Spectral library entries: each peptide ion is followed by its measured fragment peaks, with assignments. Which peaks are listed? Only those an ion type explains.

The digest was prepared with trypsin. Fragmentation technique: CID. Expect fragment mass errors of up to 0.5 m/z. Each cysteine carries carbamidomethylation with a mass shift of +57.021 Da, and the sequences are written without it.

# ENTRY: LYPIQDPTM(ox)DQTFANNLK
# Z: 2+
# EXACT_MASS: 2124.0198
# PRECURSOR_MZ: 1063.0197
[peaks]
807.41 / 34 "y7"
924.82 / 999 "y16(2+)"
935.52 / 43 "y8"
Probability: 98%